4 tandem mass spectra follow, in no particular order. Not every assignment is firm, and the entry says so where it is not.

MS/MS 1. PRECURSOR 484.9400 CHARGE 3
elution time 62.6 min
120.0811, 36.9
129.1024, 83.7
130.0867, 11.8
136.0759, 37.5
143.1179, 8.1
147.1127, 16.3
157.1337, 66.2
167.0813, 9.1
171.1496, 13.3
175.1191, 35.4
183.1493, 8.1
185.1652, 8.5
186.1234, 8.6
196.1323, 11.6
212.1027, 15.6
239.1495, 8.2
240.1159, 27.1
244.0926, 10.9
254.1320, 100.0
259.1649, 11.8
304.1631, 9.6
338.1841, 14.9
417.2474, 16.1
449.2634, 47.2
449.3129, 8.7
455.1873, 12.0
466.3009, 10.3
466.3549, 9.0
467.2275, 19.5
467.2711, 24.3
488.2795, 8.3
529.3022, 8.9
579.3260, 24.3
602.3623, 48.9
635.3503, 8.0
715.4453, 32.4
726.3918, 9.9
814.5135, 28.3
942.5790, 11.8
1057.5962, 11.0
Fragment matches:
157.1337	a2
175.1191	y1
304.1631	y2
417.2474	y3
455.1873	PNN[+0.9840]Q internal
529.3022	y9^2+
602.3623	y5
715.4453	y6
814.5135	y7
942.5790	y8
1057.5962	y9
Call: AIPNN[+0.9840]QVLGKIER [more likely than not, 75%]; or AIPNNQ[+0.9840]VLGKIER [less likely, 10%]
The site of the modification is ambiguous.

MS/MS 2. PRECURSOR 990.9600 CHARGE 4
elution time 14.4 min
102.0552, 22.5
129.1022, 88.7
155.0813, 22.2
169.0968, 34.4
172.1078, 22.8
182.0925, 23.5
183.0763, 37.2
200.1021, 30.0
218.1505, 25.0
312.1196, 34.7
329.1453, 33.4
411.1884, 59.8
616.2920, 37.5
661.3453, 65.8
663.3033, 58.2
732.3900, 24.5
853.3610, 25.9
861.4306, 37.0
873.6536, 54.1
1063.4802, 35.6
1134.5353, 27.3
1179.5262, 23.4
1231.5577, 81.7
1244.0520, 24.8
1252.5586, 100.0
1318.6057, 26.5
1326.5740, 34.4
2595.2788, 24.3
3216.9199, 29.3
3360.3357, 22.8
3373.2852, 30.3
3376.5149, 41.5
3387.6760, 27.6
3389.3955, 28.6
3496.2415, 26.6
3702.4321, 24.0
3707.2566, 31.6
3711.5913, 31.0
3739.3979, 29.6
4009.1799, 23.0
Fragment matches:
102.0552	imm(E)
129.1022	y1-H2O
169.0968	PA internal
172.1078	a2
182.0925	b2-H2O
183.0763	b2-NH3
200.1021	b2
218.1505	y2
312.1196	b3-NH3
329.1453	b3
411.1884	b4-NH3
616.2920	y12^2+
661.3453	y6
663.3033	b12-H2O^2+
732.3900	y7
853.3610	b8-NH3
861.4306	y8
1063.4802	y10
1134.5353	y11
1231.5577	y12
1244.0520	y24-NH3^2+
1252.5586	y24^2+
1318.6057	y13
1326.5740	b12-NH3
Call: QAEVANQETKEDLPAENGETKTEESPASDEAGEKEAK picked at isotope +1 [highly likely, 85%]

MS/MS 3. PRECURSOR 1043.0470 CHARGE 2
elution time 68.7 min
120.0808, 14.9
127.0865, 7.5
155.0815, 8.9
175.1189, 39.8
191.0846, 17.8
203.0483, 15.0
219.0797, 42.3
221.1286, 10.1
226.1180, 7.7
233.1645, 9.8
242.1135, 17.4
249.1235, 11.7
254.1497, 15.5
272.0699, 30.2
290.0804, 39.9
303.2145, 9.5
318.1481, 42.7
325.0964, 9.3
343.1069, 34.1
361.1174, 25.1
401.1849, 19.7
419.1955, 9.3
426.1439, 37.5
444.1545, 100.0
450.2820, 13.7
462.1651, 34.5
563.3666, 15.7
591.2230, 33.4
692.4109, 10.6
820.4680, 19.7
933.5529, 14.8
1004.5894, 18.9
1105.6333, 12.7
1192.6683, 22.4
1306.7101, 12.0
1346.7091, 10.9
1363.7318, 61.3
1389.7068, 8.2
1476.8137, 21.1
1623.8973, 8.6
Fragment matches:
120.0808	imm(F)
175.1189	y1
303.2145	y2
450.2820	y3
563.3666	y4
692.4109	y5
820.4680	y6
933.5529	y7
1004.5894	y8
1105.6333	y9
1192.6683	y10
1306.7101	y11
1346.7091	y12-NH3
1363.7318	y12
1476.8137	y13
1623.8973	y14
Call: [+43.0058]-M[+15.9949]AVTFIGNSTAIQELFKR [almost certain, 99%]

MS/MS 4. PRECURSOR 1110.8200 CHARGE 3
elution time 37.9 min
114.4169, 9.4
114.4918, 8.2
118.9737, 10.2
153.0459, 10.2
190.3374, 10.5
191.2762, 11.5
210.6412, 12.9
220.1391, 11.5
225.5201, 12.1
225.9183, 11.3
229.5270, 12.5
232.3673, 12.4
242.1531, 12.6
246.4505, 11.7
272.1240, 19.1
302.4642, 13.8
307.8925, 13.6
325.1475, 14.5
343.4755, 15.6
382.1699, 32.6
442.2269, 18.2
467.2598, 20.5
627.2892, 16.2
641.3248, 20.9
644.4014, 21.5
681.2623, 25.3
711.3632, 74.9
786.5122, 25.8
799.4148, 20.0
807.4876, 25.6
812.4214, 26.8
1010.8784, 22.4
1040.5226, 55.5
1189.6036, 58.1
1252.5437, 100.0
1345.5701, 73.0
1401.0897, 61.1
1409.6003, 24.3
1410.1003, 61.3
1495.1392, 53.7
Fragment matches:
272.1240	b3
325.1475	b4-H2O
382.1699	b5-H2O
467.2598	y5-H2O
641.3248	b7
711.3632	y7
812.4214	y8
1040.5226	y10
1252.5437	y22^2+
1345.5701	y23^2+
1401.0897	y24-NH3^2+
1409.6003	y24^2+
1410.1003	y24^2+ isotope
Call: EAAAGIQWSEEETEDEEEEKEVTPESGPPK [about even, 60%]

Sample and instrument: The sample analysed here came from Homo sapiens. Proteolytic enzyme: trypsin. Fragmented using HCD.